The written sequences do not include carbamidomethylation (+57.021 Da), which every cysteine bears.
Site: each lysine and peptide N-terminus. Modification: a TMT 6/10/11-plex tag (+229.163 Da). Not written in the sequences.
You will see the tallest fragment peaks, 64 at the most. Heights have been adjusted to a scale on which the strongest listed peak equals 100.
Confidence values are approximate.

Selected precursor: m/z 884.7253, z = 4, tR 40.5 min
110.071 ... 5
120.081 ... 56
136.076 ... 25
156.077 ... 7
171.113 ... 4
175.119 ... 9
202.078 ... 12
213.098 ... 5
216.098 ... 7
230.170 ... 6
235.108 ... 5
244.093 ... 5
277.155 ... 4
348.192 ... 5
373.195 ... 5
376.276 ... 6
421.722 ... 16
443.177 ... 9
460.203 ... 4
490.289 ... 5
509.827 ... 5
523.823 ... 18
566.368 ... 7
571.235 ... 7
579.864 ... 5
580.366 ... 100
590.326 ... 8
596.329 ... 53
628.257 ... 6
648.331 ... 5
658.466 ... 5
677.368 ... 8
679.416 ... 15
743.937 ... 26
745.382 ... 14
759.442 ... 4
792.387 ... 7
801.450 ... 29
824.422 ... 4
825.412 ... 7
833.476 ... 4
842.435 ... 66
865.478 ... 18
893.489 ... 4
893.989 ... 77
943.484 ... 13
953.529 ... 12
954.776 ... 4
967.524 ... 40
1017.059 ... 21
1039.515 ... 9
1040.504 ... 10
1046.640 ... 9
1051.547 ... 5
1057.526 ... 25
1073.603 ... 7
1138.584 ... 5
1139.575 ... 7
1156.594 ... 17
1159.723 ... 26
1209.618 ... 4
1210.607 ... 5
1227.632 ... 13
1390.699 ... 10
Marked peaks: imm F (120.081), imm Y (136.076), int(AV) (171.113), y1 (175.119), int(NT) (216.098), cleaved tag (230.170), int(YA) (235.108), int(DQ) (244.093), int(LY) (277.155), int(LYA) (348.192), y7++ (373.195), y8++ (421.722), int(PTED) (443.177), b6++ (523.823), int(PTEDQ) (571.235), b7++ (580.366), int(PTEDQG) (628.257), y6 (648.331), b2 (658.466), b9++ (679.416), b10++ (743.937), y7 (745.382), b11++ (801.450), y8-H2O (824.422), y8-NH3 (825.412), y8 (842.435), b12++ (865.478), b13++ (893.989), y9 (943.484), b14++ (967.524), b15++ (1017.059), y10-H2O (1039.515), y10-NH3 (1040.504), b6 (1046.640), y10 (1057.526), b16++ (1073.603), y11-H2O (1138.584), y11-NH3 (1139.575), y11 (1156.594), b7 (1159.723), y12-H2O (1209.618), y12-NH3 (1210.607), y12 (1227.632), y13 (1390.699)
ID: KAPSGFIPTEDQGFVLYAVNTPPGSSLER
Certainty: 99%
PTMs: only the fixed ones
Monoisotopic mass: 3534.8764 Da
Mass error: -1.2 ppm
Matched intensity: 82%
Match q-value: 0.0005
Precursor neutral mass: 3534.872 Da

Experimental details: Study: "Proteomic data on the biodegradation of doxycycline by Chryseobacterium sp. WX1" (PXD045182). The sample was sourced from Chryseobacterium sp. P567. Conditions of this sample: strain: WX1; material: cells; time: 24 h; medium: doxycycline degradation medium. The proteins had been digested by trypsin. Fragment spectra were generated by HCD and measured on Orbitrap Exploris 480.